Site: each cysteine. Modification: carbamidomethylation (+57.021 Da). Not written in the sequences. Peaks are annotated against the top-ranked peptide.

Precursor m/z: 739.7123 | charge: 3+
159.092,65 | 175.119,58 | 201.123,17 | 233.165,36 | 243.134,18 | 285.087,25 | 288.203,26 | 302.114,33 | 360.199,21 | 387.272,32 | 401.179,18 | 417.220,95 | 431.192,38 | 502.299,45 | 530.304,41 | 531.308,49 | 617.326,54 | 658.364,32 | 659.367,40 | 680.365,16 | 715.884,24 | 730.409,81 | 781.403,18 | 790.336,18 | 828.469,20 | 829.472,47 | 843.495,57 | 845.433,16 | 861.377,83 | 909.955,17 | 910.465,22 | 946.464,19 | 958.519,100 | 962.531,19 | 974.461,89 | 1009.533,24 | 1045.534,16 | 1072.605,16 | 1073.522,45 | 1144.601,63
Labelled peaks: y1 +R = 175.119, y2 +I = 288.203, y3 +V = 387.272, y4 +D = 502.299, y5 +D = 617.326, y6 +L = 730.409, y7 +I = 843.495, y8 +D = 958.519, y9 +W = 1144.601, b6 = 790.336, b7 +A = 861.377, b7 2+ = 431.192, b8 +I = 974.461, b9 +V = 1073.522, b8-CH4SO = 910.465, b9-CH4SO = 1009.533, a8 = 946.464, a9 = 1045.534, WD internal = 302.114, VWD internal = 401.179, immonium W = 159.092
Ranking:
  M[Oxidation]VEREEAIVWDILDDVIR: 99%
Modified residues: oxidation on M1
Molecular formula: C97H157N25O32S
Calculated monoisotopic mass: 2216.1147 Da
Precursor error: +0.2 ppm
Matched intensity: 63%
Cleavages seen: 12 of 17
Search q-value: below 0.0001
Protein: DNA-directed RNA polymerase subunit beta' (rpoC, B6ENR2)
Residues: 400-417
Species: Aliivibrio salmonicida
Measured neutral mass: 2216.115 Da
Residues the ladder does not order: M1-E6

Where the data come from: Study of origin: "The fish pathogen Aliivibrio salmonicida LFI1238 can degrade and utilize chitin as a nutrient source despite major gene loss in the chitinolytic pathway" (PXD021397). Species: Aliivibrio salmonicida LFI1238. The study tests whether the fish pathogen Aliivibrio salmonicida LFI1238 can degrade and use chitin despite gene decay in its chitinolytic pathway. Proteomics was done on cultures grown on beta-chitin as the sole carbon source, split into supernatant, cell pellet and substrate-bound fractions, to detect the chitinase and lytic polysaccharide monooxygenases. Sample details: strain: LFI1238; medium: minimal medium with 1% beta-chitin as sole carbon source; time: mid-exponential phase. The sample was digested using trypsin. Fragmentation was carried out by HCD, with Q Exactive as the instrument.